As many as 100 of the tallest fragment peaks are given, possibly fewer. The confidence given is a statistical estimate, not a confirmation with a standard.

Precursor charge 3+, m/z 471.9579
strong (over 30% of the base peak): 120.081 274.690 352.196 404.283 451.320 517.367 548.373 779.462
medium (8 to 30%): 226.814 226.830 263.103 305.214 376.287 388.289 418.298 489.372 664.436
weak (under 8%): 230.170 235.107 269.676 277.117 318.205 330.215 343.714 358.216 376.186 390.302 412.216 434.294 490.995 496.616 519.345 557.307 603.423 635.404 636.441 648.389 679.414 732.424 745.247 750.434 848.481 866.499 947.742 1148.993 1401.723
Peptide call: [TMTpro]-VLFDSPK[TMTpro] - 0.99
Calculated monoisotopic mass: 1412.8524 Da | Error: -0.4 ppm | Backbone bonds with an ion: 6 of 6 | Protein match: Predicted hydrolase or acyltransferase (Bd3483, Q6MHQ7) | Protein positions: 233-239 | Species: Bdellovibrio bacteriovorus
Assigned peaks:
imm. F: 120.081
FD-CO internal: 235.107
FD internal: 263.103
y2²⁺: 274.690
intact tag: 305.214
y3²⁺: 318.205
LFD internal: 376.186
a1: 376.287
b1: 404.283
y1-NH3: 434.294
y1: 451.320
a2: 489.372
b2: 517.367
y2: 548.373
y3: 635.404
a3: 636.441
b3: 664.436
y4-H2O: 732.424
y4: 750.434
b4: 779.462
b5-H2O: 848.481
b5: 866.499

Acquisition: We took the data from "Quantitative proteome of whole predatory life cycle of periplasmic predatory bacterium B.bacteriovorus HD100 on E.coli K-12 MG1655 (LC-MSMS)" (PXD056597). Sample organism: Bdellovibrio bacteriovorus HD100. Sample details: strain: HD100 and K-12 MG1655; material: cell pellet; genotype: wild type; medium: Ca/HEPES buffer. Cleaved with trypsin. The mass spectrometer was Orbitrap Fusion Lumos.